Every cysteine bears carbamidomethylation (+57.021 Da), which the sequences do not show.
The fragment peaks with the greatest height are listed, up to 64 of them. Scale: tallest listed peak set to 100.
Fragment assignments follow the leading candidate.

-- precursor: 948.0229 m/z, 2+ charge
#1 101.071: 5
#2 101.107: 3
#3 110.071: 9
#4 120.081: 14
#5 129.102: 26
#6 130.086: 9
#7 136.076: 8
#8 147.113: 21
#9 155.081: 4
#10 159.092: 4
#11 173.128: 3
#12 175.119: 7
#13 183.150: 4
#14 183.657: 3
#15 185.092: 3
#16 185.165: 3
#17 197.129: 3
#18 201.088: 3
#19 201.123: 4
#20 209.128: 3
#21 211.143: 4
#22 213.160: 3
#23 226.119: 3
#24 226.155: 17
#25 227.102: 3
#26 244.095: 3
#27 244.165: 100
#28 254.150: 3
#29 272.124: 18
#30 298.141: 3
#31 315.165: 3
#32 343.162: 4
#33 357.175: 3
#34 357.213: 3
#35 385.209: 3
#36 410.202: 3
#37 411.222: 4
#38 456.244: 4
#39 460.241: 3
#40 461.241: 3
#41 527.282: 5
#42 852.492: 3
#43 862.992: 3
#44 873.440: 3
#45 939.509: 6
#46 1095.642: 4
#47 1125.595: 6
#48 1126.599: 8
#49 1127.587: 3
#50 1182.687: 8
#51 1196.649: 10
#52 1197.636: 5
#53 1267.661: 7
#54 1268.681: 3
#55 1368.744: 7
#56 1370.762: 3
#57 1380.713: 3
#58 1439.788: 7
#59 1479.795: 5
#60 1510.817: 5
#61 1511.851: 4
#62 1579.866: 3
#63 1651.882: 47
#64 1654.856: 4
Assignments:
101.107  Imm-K
129.102  y1-H2O
130.086  y1-NH3
147.113  y1
159.092  Imm-W
173.128  int(VT-CO)
183.150  int(PL-CO)
185.165  int(VL-CO)
201.123  int(VT)
211.143  int(PL)
213.160  int(VL)
226.155  y2-H2O
244.165  y2
272.124  b3
357.213  a4
385.209  b4
456.244  b5
460.241  y4
527.282  b6
939.509  precursor-NH3++
1095.642  y10
1126.599  b11
1182.687  y11
1368.744  y12
1439.788  y13
1510.817  y14
1651.882  b16
Best match: GDVLAAWSGIRPLVTDPK
Reliability: near certain
Competing matches: none
Theoretical neutral mass: 1894.0312 Da
Species: Homo sapiens

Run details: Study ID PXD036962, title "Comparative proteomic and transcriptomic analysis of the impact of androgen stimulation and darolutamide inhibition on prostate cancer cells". The sample material stems from Homo sapiens. Experimental condition: strain: VCaP; material: prostate cancer cell line. Digest: trypsin. Which instrument and fragmentation? Q Exactive Plus and HCD.